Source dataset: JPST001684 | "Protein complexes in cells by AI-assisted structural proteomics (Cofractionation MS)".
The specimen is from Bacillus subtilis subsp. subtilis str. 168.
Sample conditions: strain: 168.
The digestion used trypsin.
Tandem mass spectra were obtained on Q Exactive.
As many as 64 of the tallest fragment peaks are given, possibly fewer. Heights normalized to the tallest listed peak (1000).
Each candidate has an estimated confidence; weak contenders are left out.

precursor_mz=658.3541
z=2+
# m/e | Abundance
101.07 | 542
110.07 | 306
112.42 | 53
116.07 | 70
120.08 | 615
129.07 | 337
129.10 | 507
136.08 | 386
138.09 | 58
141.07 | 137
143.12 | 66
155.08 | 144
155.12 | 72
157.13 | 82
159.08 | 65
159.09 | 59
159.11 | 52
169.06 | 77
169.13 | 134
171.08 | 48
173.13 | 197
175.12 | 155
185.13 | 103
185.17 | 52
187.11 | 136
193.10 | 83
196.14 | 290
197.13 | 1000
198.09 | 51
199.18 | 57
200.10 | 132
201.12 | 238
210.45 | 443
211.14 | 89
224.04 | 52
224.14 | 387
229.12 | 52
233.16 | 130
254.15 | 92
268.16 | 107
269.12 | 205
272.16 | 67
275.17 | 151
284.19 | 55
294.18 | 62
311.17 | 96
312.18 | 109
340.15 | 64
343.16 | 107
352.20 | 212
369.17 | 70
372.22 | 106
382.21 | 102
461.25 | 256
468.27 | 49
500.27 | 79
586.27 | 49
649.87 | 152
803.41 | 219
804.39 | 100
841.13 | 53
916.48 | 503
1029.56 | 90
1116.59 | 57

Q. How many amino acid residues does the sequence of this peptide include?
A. Residues: 13.

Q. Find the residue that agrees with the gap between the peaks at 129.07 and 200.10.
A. Here the gap is 71.03, a match for alanine (A) with its residue mass of 71.04.

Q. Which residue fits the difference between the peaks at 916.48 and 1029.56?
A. gap=113.08; residue=leucine or isoleucine (L/I); residue mass=113.08

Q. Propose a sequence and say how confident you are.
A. AGASIINDIWGAK
Chance of being right: 99%

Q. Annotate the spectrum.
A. 275.17 = y(3), 461.25 = y(4), 803.41 = y(7), 916.48 = y(8), 1029.56 = y(9), 1116.59 = y(10), 129.07 = b(2), 200.10 = b(3), 129.10 = y(1)-H2O, 201.12 = y(2)-NH3, 269.12 = b(4)-H2O, 382.21 = b(5)-H2O, 101.07 = a(2), 254.15 = int ASI-H2O, 272.16 = int ASI, 343.16 = int IND, 159.09 = Imm-W

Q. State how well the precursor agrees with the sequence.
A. Calculated m/z: 658.3539; error: +0.3 ppm.

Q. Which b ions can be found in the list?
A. b2 and b3.

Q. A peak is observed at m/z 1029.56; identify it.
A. Identity of m/z 1029.56: y(9) - the last 9 residues (IINDIWGAK), charge 1+.

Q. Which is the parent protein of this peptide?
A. Dihydropteroate synthase (sul, P28822), residues 119 to 131.